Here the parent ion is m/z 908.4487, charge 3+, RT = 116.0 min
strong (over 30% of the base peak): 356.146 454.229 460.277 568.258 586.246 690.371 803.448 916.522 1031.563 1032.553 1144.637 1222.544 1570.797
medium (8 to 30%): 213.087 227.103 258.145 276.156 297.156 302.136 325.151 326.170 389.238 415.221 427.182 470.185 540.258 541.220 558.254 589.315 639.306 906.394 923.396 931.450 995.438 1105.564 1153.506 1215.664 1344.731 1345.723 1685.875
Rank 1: GDEGGVAPDIQNPEEALDLITEAIEK 99%
PTMs: none; Chemical formula: C116H187N29O46; Theoretical neutral mass: 2722.3185 Da; Mass error: +2.1 ppm; Bonds covered: 13 of 25; From protein: Enolase (SMACR_00379, A0A8S8ZQ61); Protein positions: 209-234; Observed mass: 2722.324 Da
Fragment annotation:
int PD 213.087
int PE 227.103
y(2)-H2O 258.145
y(2) 276.156
int TEA 302.136
int PDI 326.170
int PEE 356.146
y(3) 389.238
int PEEA 427.182
int PDIQ 454.229
y(4) 460.277
int NPEE 470.185
a(7) 558.254
b(7) 586.246
y(5) 589.315
y(6) 690.371
y(7) 803.448
y(8) 916.522
y(9) 1031.563
y(10) 1144.637
b(12) 1153.506
y(11) 1215.664
y(12) 1344.731
y(12) iso1 1345.723
y(14) 1570.797

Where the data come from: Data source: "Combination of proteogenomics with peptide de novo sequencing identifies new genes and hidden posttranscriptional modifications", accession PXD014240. Organism(s): Sordaria macrospora. The sample: strain: R19027 (wild type); genotype: wild type; genome: PRJNA391581; material: mycelium; time: 7 days; medium: BMM liquid medium; method: trypsin digestion, pH 8. Protein cleavage by trypsin.